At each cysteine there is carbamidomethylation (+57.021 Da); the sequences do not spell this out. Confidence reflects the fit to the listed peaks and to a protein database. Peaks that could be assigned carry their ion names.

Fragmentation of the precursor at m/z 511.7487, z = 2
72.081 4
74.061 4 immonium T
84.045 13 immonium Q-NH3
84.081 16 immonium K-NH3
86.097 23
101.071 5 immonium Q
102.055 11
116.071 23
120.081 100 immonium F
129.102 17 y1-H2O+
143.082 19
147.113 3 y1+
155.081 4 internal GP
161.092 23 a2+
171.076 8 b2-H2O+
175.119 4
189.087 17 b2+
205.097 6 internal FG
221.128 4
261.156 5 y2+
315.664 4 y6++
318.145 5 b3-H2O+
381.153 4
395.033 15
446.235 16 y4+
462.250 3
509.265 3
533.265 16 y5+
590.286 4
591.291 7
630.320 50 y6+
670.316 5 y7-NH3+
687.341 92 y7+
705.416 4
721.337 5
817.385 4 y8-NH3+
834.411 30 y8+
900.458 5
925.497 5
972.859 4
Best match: STFGPSGQNK
Confidence in the match: firm, 99%
Molecular formula: C43H67N13O16
Calculated mass: 1021.4829 Da
Precursor mass error: -0.0 ppm
Intensity explained: 75%
Bonds covered: 7 of 9
Observed mass: 1021.483 Da
Residues whose order the peaks leave open: S1-T2, G7-Q8

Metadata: The sample was taken from Schistosoma mansoni. Experimental condition: material: esophageal fragment; time: adult, 45 days after mouse infection. Peptides were produced with trypsin as the protease.